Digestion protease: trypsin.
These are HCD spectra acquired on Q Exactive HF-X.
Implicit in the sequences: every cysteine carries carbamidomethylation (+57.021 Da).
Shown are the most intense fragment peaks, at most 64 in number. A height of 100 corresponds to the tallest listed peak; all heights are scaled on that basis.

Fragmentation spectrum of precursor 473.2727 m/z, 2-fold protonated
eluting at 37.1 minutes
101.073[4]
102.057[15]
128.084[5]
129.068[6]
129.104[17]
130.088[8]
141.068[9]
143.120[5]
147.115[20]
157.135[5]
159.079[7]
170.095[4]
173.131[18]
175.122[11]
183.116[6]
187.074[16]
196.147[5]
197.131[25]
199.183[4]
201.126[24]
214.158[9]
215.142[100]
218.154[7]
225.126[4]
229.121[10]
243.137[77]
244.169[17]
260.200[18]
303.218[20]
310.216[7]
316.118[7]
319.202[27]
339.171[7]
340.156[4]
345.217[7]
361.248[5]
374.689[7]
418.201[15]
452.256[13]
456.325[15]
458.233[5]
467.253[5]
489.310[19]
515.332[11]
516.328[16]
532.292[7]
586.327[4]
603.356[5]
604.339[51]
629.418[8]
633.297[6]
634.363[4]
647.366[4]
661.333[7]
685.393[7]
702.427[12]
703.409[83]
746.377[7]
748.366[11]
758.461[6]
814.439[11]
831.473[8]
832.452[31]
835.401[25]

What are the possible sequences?
IEVN(deam)GITAK, probability 0.98

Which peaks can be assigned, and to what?
  147.115 y1+
  218.154 y2+
  319.202 y3+
  489.310 y5+
  604.339 y6+
  703.409 y7+
  832.452 y8+
  243.137 b2+
  129.104 y1-H2O+
  130.088 y1-NH3+
  201.126 y2-NH3+
  586.327 y6-H2O+
  685.393 y7-H2O+
  814.439 y8-H2O+
  225.126 b2-H2O+
  215.142 a2+
  229.121 int. EV
  102.057 E immonium

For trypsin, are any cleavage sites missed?
No, none.

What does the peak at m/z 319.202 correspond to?
That's y3+ at m/z 319.202, in other words the last 3 residues (TAK), charge 1+.

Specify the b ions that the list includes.
b2.

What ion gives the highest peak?
That peak, m/z 215.142, is a2+: the first 2 residues (IE), charge 1+, minus CO.